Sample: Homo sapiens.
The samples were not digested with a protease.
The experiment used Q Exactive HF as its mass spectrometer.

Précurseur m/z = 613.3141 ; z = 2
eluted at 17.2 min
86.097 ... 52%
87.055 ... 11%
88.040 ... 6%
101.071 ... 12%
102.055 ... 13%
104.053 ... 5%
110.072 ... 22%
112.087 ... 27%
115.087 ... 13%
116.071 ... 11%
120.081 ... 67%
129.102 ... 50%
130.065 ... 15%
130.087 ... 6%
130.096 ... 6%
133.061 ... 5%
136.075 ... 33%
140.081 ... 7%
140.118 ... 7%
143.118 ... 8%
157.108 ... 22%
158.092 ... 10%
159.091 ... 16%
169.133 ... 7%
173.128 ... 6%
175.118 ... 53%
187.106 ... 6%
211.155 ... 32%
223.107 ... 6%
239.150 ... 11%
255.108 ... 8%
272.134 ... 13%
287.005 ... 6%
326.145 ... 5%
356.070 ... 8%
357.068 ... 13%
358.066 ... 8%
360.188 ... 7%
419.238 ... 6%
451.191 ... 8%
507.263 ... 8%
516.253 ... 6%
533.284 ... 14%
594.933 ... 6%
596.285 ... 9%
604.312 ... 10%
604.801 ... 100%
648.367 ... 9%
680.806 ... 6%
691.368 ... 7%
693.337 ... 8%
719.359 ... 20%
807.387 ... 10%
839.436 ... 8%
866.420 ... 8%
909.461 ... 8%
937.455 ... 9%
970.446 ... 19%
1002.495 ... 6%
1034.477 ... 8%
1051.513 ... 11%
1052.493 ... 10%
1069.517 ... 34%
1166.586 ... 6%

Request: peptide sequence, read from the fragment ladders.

The precursor appears at m/z 613.3141 with charge 2+; its neutral mass is 1224.614 Da.

The y ions, taken from the C-terminus, build up from water plus a proton (19.018):
y1 175.118: +156.100 = R
y? 507.263: +332.145 = an unassigned stretch
y? 693.337: +186.074 = W
y? 807.387: +114.050 = N
y? 970.446: +163.059 = Y
y? 1069.517: +99.071 = V
Gap between the last y ion and the whole peptide (MH+): 156.10 = R

b ladder, starting at 1.007 for a proton, read from the N-terminus:
b? 419.238: +418.231 = an unassigned stretch
b? 533.284: +114.046 = N
b? 719.359: +186.075 = W
b? 866.420: +147.061 = F
b? 937.455: +71.035 = A
b? 1051.513: +114.058 = N
From the end of the b ladder to the whole peptide (MH+, less water): 156.10 = R

Spectrum assigned to RVYNWFANR (calc. 1224.615 Da).

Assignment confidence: 99%
Interpreted peaks: 87.055 imm. N; 112.087 imm. R-NH3; 120.081 imm. F; 136.075 imm. Y; 157.108 y1-H2O; 158.092 y1-NH3; 159.091 imm. W; 175.118 y1; 239.150 b2-NH3; 272.134 y2-NH3; 419.238 b3; 507.263 y4; 516.253 b4-NH3; 533.284 b4; 604.312 precursor-H2O++; 604.801 precursor-NH3++; 691.368 a5; 693.337 y5; 719.359 b5; 807.387 y6; 866.420 b6; 909.461 a7; 937.455 b7; 970.446 y7; 1034.477 b8-NH3; 1051.513 b8; 1052.493 y8-NH3; 1069.517 y8